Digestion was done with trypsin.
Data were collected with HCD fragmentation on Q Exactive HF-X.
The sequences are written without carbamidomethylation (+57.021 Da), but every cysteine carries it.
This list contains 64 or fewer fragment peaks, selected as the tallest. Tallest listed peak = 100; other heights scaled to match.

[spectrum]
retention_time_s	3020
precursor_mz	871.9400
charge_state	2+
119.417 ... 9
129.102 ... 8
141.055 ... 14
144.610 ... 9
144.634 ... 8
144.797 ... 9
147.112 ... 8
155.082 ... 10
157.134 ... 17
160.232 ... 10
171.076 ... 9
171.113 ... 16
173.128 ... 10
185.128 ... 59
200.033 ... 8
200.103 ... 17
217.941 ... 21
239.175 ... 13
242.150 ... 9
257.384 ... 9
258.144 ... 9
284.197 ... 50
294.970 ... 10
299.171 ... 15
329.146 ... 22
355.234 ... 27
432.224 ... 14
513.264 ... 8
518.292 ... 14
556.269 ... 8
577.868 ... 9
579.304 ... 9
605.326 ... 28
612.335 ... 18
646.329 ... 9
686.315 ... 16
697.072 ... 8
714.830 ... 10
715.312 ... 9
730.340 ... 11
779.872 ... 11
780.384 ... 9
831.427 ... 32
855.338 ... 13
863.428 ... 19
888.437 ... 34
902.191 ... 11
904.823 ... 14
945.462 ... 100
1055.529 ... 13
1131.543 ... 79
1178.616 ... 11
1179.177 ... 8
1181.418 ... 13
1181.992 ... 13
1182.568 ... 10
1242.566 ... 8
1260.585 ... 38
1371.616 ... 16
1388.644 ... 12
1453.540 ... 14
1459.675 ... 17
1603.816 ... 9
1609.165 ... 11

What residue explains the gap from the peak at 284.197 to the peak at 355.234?
For a gap of 71.037, the match is alanine (A), with residue mass 71.037.

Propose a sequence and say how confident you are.
1) LAVAQEWGGPESK[+114.0429]EK - 99%

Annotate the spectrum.
| m/z | ion |
|---|---|
| 147.112 | y1 |
| 518.292 | y3 |
| 605.326 | y4 |
| 831.427 | y6 |
| 888.437 | y7 |
| 945.462 | y8 |
| 1131.543 | y9 |
| 1260.585 | y10 |
| 1388.644 | y11 |
| 1459.675 | y12 |
| 730.340 | y12++ |
| 779.872 | y13++ |
| 185.128 | b2 |
| 284.197 | b3 |
| 355.234 | b4 |
| 612.335 | b6 |
| 129.102 | y1-H2O |
| 258.144 | y2-H2O |
| 1242.566 | y10-H2O |
| 1371.616 | y11-NH3 |
| 686.315 | y11-NH3++ |
| 157.134 | a2 |
| 863.428 | precursor-NH3++ |
| 155.082 | int. GP |
| 171.113 | int. AV |
| 200.103 | int. AQ |
| 242.150 | int. AVA |
| 299.171 | int. VAQ |
| 329.146 | int. AQE |
| 556.269 | int. PESK[+114.0429] |

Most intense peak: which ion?
Assignment for m/z 945.462: y8, i.e. the last 8 residues (GGPESKEK), charge 1+.

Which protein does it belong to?
Uncharacterized conserved protein (A0A0F7SN16), residues 39 to 53.

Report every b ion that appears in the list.
b2, b3, b4 and b6.

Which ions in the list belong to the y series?
y1, y3, y4, y6, y7, y8, y9, y10, y11, y12 and y13.